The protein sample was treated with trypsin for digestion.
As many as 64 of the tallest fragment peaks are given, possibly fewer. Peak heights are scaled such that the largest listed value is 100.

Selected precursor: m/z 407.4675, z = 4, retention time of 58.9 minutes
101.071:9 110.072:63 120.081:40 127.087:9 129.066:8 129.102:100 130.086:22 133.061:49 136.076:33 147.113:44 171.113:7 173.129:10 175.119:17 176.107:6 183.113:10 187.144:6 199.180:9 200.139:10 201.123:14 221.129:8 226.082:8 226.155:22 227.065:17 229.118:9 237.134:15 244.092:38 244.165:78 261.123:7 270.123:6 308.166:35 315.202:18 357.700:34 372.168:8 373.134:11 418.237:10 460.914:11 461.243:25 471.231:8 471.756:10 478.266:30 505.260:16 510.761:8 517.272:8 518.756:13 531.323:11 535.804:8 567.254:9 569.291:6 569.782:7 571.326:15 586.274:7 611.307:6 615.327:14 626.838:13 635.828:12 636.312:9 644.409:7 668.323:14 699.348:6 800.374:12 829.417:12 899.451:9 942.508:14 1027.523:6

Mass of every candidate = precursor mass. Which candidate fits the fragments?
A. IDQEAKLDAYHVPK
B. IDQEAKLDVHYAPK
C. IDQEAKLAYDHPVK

Select B (IDQEAKLDVHYAPK). Count of matched b and y ions: 10 for A, 14 for B and 8 for C.

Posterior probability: 99%
Annotated peaks: y1 147.11, y2 244.17, y3 315.20, y4 478.27, y5 615.33, y5++ 308.17, y6++ 357.70, y7 829.42, y8 942.51, y8++ 471.76, y9++ 535.80, y10++ 571.33, y13+++ 505.26, b2 229.12, y1-H2O 129.10, y1-NH3 130.09, y2-H2O 226.16, y4-NH3 461.24, y11-H2O++ 626.84, b6-NH3 668.32, a2 201.12, internal AK 200.14, internal VH 237.13, internal DQ 244.09, internal HYA 372.17, internal DQE 373.13, internal VHYA 471.23, Imm-Q 101.07, Imm-H 110.07, Imm-Y 136.08